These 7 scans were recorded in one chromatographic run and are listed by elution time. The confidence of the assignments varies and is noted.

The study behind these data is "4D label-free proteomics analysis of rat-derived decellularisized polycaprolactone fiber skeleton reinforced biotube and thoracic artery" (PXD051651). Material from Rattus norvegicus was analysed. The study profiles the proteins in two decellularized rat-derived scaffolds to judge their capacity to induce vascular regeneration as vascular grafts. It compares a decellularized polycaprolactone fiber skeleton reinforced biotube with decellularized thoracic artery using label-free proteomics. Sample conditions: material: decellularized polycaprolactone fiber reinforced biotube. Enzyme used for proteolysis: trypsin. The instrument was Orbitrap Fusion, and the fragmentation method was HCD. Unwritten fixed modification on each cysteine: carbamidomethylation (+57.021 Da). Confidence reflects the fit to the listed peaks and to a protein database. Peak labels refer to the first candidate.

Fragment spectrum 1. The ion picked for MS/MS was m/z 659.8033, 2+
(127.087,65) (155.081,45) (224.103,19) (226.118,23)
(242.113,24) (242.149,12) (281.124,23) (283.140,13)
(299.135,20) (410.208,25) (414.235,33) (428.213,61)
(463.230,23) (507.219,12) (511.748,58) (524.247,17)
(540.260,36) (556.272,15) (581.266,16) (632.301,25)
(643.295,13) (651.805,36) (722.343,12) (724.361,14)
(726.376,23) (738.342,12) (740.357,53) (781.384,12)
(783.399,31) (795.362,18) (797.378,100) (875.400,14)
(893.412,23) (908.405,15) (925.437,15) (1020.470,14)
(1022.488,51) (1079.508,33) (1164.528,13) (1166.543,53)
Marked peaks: -
Plausible peptides: no peptide assigned

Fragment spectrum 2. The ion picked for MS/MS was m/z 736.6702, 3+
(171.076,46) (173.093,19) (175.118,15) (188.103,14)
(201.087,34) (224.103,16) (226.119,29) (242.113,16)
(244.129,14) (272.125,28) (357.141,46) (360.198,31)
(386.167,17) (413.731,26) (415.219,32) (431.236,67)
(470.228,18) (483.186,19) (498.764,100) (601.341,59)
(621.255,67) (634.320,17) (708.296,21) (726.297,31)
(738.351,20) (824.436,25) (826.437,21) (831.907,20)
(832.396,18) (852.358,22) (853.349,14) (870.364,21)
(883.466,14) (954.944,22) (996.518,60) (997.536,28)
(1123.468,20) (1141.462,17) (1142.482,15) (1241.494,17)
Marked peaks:
mz,ion
175.118,y1
360.198,y3
431.236,y4
601.341,y6
413.731,y8^2
883.466,y9
224.103,int GPS-18
242.113,int GPS
357.141,int DGPS
Plausible peptides:
#1 GEPGDDGPSGSDGPPGPQGLAGQR picked at isotope +3 - 90%
Elemental formula: C89H137N29O37
Share of listed intensity explained: 26%
Cleavages seen: 6 of 23
Residues whose order the peaks leave open: G1-P15, P17-Q18, G19-L20, G22-Q23

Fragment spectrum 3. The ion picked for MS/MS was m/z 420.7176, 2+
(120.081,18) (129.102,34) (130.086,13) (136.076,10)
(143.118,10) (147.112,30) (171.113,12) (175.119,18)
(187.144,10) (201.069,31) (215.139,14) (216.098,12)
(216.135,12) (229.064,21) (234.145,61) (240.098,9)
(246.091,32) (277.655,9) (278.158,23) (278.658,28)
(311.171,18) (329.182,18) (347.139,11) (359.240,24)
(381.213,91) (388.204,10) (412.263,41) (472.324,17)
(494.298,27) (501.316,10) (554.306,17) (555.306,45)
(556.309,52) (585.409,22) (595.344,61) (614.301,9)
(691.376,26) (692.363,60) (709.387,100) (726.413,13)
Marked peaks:
mz,ion
147.112,y1
234.145,y2
381.213,y3
494.298,y4
595.344,y5
709.387,y6
246.091,b2
347.139,b3
129.102,y1-18
130.086,y1-17
216.135,y2-18
691.376,y6-18
692.363,y6-17
229.064,b2-17
187.144,int TI-28
215.139,int TI
216.098,int NT
311.171,int NTI-18
329.182,int NTI
120.081,imm. F
Plausible peptides:
#1 MNTIFSK - 99%
Elemental formula: C37H61N9O11S
Share of listed intensity explained: 62%
Cleavages seen: 6 of 6
Residues whose order the peaks leave open: none

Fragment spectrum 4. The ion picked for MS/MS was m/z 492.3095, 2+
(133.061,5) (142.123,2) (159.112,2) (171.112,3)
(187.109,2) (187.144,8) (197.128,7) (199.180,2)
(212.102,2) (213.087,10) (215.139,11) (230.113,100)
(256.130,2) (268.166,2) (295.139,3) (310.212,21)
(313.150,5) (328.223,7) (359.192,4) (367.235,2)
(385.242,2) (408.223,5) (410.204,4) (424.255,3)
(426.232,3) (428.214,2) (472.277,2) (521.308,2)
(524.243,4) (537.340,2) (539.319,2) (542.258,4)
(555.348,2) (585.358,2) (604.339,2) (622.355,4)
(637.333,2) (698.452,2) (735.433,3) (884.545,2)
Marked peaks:
mz,ion
359.192,y3
472.277,y4
585.358,y5
698.452,y6
884.545,y8
187.109,b2
268.166,b3-18
159.112,a2
Plausible peptides:
#1 VSVLLLPDK - 90%
Elemental formula: C46H82N10O13
Share of listed intensity explained: 7%
Cleavages seen: 6 of 8
Residues whose order the peaks leave open: P7-K9

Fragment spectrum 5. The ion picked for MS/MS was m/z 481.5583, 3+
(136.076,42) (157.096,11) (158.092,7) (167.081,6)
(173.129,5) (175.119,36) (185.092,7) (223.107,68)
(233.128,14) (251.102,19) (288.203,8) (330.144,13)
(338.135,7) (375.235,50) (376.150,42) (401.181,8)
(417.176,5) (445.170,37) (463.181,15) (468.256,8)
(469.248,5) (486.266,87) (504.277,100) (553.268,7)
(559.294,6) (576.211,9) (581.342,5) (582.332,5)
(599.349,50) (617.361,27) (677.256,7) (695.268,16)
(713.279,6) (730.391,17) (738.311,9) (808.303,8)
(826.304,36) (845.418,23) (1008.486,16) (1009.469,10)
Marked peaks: -
Plausible peptides: unidentified

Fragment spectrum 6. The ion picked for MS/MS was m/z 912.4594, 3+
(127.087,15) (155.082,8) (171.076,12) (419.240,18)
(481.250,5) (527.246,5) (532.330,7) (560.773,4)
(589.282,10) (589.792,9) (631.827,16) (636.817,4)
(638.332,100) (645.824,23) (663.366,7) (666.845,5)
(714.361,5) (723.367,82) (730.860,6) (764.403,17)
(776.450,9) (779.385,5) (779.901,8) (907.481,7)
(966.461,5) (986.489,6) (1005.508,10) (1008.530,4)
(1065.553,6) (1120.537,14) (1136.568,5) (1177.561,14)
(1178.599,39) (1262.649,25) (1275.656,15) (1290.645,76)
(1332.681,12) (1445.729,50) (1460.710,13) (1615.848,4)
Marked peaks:
mz,ion
419.240,y3
532.330,y4
663.366,y5
776.450,y6
907.481,y7
1008.530,y8
1065.553,y9
1178.599,y10
1275.656,y11
638.332,y11^2
1332.681,y12
666.845,y12^2
1445.729,y13
723.367,y13^2
779.901,y14^2
1615.848,y15
986.489,y19^2
155.082,b2
481.250,b5
764.403,b8
1005.508,b11
1120.537,b12
560.773,b12^2
1177.561,b13
589.282,b13^2
1290.645,b14
645.824,b14^2
1460.710,b16
730.860,b16^2
779.385,b17^2
714.361,y13-18^2
636.817,b14-18^2
127.087,a2
1262.649,a14
171.076,int P[+15.9949]G
527.246,int P[+15.9949]GADGL
Plausible peptides:
#1 GPP[+15.9949]GRP[+15.9949]GLP[+15.9949]GADGLP[+15.9949]GPP[+15.9949]GTMLMLPFR - 70%
#2 GP[+15.9949]PGRP[+15.9949]GLP[+15.9949]GADGLP[+15.9949]GPP[+15.9949]GTMLMLPFR - 5%

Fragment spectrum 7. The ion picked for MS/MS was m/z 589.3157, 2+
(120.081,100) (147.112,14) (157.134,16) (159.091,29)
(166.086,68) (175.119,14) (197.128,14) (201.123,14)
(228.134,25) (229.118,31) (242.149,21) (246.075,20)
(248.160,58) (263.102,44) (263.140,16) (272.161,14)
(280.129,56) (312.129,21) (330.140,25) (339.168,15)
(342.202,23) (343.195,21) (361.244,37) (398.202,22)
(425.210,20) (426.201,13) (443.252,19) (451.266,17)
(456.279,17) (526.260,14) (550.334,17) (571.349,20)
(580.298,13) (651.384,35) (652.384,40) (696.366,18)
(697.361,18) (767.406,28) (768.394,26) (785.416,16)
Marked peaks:
mz,ion
166.086,y1
280.129,y2
330.140,b4
785.416,b9
263.102,y2-17
312.129,b4-18
425.210,b5-18
426.201,b5-17
526.260,b6-18
696.366,b8-18
697.361,b8-17
767.406,b9-18
768.394,b9-17
580.298,p-18^2
228.134,int LN
242.149,int GLA
272.161,int LTG
343.195,int TGLA
120.081,imm. F
Plausible peptides:
#1 GGNTLTGLALNF - 90%
Elemental formula: C52H84N14O17
Share of listed intensity explained: 54%
Cleavages seen: 4 of 11
Residues whose order the peaks leave open: G1-T4, L5-A9